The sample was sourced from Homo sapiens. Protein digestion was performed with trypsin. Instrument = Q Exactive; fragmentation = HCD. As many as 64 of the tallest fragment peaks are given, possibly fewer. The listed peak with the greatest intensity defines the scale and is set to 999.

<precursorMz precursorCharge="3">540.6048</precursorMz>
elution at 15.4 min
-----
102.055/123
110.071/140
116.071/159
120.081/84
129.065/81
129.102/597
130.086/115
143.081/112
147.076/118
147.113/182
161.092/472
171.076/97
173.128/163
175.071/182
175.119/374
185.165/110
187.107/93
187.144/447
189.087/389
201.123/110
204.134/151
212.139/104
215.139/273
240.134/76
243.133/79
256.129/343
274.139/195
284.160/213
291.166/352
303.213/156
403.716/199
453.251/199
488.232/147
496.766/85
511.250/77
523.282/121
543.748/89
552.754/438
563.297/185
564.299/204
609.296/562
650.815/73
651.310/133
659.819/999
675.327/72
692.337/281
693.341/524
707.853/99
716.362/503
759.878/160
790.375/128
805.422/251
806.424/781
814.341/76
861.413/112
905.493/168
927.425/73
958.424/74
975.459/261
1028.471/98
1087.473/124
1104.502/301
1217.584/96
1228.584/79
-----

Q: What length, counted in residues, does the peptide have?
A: Residue count: 15.

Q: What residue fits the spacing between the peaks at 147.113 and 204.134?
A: That is a gap of 57.021, so it matches glycine (G) (residue mass 57.021).

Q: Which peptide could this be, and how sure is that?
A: TSLTIENANRNDSGK
Estimated probability: 99%

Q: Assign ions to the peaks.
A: E immonium 102.055 | y1-H2O 129.102 | y1-NH3 130.086 | y1 147.113 | a2 161.092 | b2-H2O 171.076 | internal-SL-CO 173.128 | y2-NH3 187.107 | internal-LT-CO 187.144 | b2 189.087 | internal-SL 201.123 | y2 204.134 | internal-LT 215.139 | internal-IE 243.133 | y3-NH3 274.139 | b3-H2O 284.160 | y3 291.166 | y9^2 488.232 | y10-H2O^2 543.748 | y10^2 552.754 | y11^2 609.296 | y12-H2O^2 650.815 | y12-NH3^2 651.310 | y12^2 659.819 | y13-NH3^2 707.853 | y13^2 716.362 | y14^2 759.878 | y7 790.375 | y8 861.413 | y9-NH3 958.424 | y9 975.459 | y10-NH3 1087.473 | y10 1104.502 | y11 1217.584

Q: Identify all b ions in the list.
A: b2.

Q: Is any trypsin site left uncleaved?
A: Yes: after R10 (1 in all).

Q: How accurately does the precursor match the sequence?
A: theoretical_mz=540.6043; error=+0.9 ppm.

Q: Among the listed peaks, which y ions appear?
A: y1, y2, y3, y7, y8, y9, y10, y11, y12, y13 and y14.